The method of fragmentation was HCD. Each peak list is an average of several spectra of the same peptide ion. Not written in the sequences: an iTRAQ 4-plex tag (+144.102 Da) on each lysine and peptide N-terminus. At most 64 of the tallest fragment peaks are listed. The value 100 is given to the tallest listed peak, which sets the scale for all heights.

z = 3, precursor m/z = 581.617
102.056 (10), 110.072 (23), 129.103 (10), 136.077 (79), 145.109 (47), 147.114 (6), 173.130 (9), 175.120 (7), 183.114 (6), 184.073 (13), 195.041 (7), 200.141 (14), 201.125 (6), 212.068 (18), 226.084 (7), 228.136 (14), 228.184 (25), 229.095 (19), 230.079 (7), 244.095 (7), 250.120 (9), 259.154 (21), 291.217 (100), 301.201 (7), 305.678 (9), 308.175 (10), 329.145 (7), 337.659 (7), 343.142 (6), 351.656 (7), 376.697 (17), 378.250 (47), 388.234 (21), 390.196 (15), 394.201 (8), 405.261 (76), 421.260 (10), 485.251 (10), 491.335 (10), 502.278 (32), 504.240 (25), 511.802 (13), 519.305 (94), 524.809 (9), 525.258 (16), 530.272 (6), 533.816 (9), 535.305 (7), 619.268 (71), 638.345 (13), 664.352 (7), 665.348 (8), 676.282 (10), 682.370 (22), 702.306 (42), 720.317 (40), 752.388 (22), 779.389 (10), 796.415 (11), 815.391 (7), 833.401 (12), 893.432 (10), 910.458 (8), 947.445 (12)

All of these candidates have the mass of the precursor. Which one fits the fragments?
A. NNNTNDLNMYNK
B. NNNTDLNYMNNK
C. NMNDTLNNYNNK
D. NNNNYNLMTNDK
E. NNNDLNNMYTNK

Answer: C
b and y ions matched to peaks: 4 for A, 4 for B, 13 for C, 4 for D and 3 for E.

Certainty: 99%
Fragment ions: 291.217: y1, 519.305: y3, 136.077: immonium Y, 405.261: y2, 619.268: b4, 145.109: cleaved tag, 702.306: b5-H2O, 720.317: b5, 502.278: y3-NH3, 504.240: b3, 682.370: y4, 259.154: b1, 388.234: y2-NH3, 229.095: internal NN, 390.196: b2, 200.141: internal LN-CO, 228.136: internal LN, 833.401: b6, 947.445: b7, 796.415: y5, 893.432: y6-NH3, 779.389: y5-NH3, 910.458: y6, 665.348: y4-NH3, 664.352: y4-H2O, 230.079: internal ND, 815.391: b6-H2O